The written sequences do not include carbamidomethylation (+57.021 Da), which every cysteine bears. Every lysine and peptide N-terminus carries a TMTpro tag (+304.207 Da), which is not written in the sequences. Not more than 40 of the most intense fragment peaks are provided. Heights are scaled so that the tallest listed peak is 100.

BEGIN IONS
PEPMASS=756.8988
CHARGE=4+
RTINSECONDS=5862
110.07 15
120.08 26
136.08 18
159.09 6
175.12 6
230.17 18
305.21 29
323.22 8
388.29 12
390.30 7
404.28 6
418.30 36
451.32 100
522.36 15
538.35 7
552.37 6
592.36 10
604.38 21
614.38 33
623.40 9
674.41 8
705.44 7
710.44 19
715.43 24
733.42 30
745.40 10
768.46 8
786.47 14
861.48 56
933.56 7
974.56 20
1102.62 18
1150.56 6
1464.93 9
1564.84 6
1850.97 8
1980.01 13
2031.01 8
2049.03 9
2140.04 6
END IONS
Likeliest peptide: IWEQIQPDLHTNAECVATYK (confidence 99%)
Mods: only the fixed ones
Formula: C123[13C]14H212N30[15N]4O40S
Matched intensity: 69%
Backbone bonds with an ion: 14 of 19
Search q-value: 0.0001
Organism: Mus musculus
Measured neutral mass: 3023.566 Da
Peaks accounted for: 451.32 = y1, 614.38 = y2, 715.43 = y3, 786.47 = y4, 418.30 = b1, 604.38 = b2, 733.42 = b3, 861.48 = b4, 974.56 = b5, 1102.62 = b6, 1564.84 = b10, 1850.97 = b13, 1980.01 = b14, 2140.04 = b15, 768.46 = y4-H2O, 390.30 = a1, 110.07 = imm(H), 136.08 = imm(Y), 159.09 = imm(W), 305.21 = cleaved tag

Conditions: The biological source of the sample is Mus musculus. Digestion of the proteins employed trypsin. Instrument for these spectra: Orbitrap Fusion Lumos.